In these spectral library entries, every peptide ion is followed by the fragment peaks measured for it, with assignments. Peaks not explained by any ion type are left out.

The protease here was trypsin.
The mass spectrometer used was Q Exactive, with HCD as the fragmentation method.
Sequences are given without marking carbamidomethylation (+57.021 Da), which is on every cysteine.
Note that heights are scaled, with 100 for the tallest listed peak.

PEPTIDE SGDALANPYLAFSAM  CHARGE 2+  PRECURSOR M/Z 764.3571
120.080 | 82 [imm F];
131.081 | 14 [internal SA-CO];
136.075 | 10 [imm Y];
150.058 | 100 [y(1)];
159.076 | 27 [internal SA];
185.128 | 15 [internal AL];
221.094 | 57 [y(2)];
260.086 | 30 [b(3)];
308.126 | 19 [y(3)];
313.113 | 10 [b(4)-H2O];
331.123 | 37 [b(4)];
374.206 | 17 [internal PYL];
416.212 | 15 [a(5)];
426.196 | 18 [b(5)-H2O];
444.207 | 25 [b(5)];
497.232 | 20 [b(6)-H2O];
515.243 | 23 [b(6)];
592.308 | 13 [internal PYLAF];
629.285 | 22 [b(7)];
889.401 | 24 [b(9)];
899.424 | 20 [y(8)];
1002.484 | 31 [b(10)];
1056.503 | 11 [b(11)-NH3];
1073.519 | 37 [b(11)]
P(correct): 0.99

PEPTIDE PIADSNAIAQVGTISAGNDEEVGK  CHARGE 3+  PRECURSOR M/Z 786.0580
183.148 | 14 [a(2)];
200.102 | 19 [internal AQ];
204.133 | 22 [y(2)];
211.143 | 7 [b(2)];
303.201 | 14 [y(3)];
397.207 | 13 [b(4)];
432.244 | 6 [y(4)];
561.285 | 8 [y(5)];
598.280 | 6 [b(6)];
652.292 | 12 [b(7)-NH3];
669.317 | 33 [b(7)];
765.376 | 9 [b(8)-NH3];
782.401 | 39 [b(8)];
790.353 | 11 [y(7)];
847.375 | 64 [y(8)];
853.437 | 18 [b(9)];
918.412 | 39 [y(9)];
964.474 | 6 [b(10)-NH3];
981.496 | 41 [b(10)];
1005.443 | 100 [y(10)];
1080.563 | 13 [b(11)];
1118.528 | 17 [y(11)];
1219.574 | 10 [y(12)];
1220.613 | 24 [b(13)-H2O];
1258.585 | 15 [y(13)-H2O];
1276.596 | 32 [y(13)];
1357.651 | 6 [y(14)-H2O];
1375.665 | 7 [y(14)]
P(correct): 0.99